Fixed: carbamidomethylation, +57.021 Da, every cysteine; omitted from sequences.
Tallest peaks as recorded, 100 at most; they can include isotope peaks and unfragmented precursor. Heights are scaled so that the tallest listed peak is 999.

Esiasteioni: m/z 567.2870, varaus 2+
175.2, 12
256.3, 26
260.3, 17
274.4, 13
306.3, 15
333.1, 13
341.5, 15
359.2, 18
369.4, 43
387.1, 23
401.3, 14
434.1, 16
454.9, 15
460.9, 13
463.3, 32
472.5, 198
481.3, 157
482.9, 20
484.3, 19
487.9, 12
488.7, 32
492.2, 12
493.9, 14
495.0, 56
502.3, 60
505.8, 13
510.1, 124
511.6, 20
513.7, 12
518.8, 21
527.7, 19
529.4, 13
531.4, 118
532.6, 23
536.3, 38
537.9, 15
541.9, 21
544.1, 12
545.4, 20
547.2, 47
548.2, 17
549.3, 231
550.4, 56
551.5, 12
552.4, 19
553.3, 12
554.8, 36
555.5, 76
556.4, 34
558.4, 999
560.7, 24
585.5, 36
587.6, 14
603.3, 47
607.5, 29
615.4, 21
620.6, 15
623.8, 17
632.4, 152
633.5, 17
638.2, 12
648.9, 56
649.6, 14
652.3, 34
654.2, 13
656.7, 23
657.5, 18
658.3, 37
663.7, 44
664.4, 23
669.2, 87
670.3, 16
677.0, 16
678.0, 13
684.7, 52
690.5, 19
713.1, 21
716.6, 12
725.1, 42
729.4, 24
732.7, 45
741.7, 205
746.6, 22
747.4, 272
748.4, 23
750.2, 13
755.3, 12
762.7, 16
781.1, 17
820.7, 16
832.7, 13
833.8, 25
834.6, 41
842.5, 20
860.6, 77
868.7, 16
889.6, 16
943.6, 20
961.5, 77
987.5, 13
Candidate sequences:
#1 TATLDTPQMR (prob. 0.99)
Mods: none | Precursor mass error: +4.2 ppm | Bonds covered: 5 of 9 | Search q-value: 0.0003 | Observed mass: 1132.559 Da | Order not shown by the fragments: T1-A2, P7-R10
Annotated peaks:
256.3  b3-H2O
369.4  b4-H2O
472.5  y8-H2O²⁺
481.3  y8²⁺
502.3  b5
531.4  y4
558.4  parent-H2O²⁺
603.3  b6
615.4  y5-NH3
632.4  y5
633.5  y5 isotope
729.4  y6-H2O
747.4  y6
748.4  y6 isotope
842.5  y7-H2O
860.6  y7
961.5  y8

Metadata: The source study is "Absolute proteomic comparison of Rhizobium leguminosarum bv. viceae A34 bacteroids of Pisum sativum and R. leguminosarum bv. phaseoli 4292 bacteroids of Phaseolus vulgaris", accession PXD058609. Conditions of this sample: material: root nodule bacteroids. The proteins underwent trypsin digestion. Acquisition details: instrument LTQ Orbitrap, fragmentation CID. Expect fragment mass errors of up to 0.5 m/z.